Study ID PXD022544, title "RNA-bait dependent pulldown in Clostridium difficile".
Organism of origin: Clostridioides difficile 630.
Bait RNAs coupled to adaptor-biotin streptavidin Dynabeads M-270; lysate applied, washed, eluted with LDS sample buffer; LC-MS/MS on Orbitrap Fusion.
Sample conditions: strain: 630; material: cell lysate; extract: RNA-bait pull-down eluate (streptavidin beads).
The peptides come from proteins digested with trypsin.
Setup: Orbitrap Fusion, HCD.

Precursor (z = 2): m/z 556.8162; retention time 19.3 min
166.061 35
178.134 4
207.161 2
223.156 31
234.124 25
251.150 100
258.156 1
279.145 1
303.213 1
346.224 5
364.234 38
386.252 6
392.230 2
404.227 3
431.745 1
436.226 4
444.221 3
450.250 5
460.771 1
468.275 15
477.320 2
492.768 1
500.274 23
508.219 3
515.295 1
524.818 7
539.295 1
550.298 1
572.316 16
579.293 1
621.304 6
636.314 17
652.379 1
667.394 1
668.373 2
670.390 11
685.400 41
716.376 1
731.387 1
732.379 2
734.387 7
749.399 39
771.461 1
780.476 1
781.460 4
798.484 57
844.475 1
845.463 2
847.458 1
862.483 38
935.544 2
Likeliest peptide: IHILGEM(+15.99)RK, near certain, 99%
Elemental formula: C48H85N15O13S | Theoretical neutral mass: 1111.6172 Da | Mass error: +0.6 ppm | Cleavages seen: 7 of 8 | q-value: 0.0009 | Organism: Clostridioides difficile | Neutral mass: 1111.618 Da
What each peak is: 251.150 b2, 798.484 y7-64, 685.400 y6-64, 749.399 y6, 862.483 y7, 364.234 b3, 223.156 a2, 500.274 y8^2, 636.314 y5, 572.316 y5-64, 468.275 y8-64^2, 524.818 prec-64^2, 386.252 y3-64, 450.250 y3, 346.224 b3-18, 845.463 y7-17, 477.320 b4, 935.544 y8-64, 732.379 y6-17, 431.745 y7^2, 844.475 y7-18, 731.387 y6-18, 579.293 y4, 303.213 y2, 515.295 y4-64